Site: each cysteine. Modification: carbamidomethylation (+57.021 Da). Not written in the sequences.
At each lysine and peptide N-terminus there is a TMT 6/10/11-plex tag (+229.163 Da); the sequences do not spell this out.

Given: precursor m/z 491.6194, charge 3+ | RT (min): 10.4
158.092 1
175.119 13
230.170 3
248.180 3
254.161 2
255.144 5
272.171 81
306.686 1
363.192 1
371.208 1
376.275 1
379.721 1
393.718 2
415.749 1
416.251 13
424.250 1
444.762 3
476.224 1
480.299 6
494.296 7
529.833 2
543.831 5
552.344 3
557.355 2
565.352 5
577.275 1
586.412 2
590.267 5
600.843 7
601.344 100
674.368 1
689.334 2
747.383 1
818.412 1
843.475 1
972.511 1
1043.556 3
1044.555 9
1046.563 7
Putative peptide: EKDGVVDPR, probability 0.99
PTMs: only the fixed ones
Calculated mass: 1471.8400 Da
Precursor error: -2.5 ppm
Matched intensity: 76%
Bond coverage: 6 of 8
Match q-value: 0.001
From protein: Long-chain-alcohol oxidase (CTHT_0018560, G0S2U9)
Neutral mass: 1471.836 Da
Residues the ladder does not order: E1-D3
Peaks accounted for: {"y1-NH3": 158.092, "y1": 175.119, "intact tag": 230.170, "y2-H2O": 254.161, "y2-NH3": 255.144, "y2": 272.171, "b3^2+": 416.251, "b4^2+": 444.762, "b5^2+": 494.296, "b6^2+": 543.831, "b7^2+": 601.344}

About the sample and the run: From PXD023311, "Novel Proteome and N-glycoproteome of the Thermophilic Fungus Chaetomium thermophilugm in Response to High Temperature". This one is from Thermochaetoides thermophila. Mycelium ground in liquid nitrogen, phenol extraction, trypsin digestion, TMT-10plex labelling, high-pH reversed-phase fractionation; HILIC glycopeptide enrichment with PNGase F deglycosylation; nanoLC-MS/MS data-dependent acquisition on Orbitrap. Sample conditions: strain: CGMCC 3.17990; material: mycelium; medium: CCM medium; time: 3 days growth; temperature: 30, 50 and 55 °C mixed in one TMT set; fraction: 8. The digest was prepared with trypsin. The instrument in this experiment was Q Exactive Plus; ions were fragmented by HCD.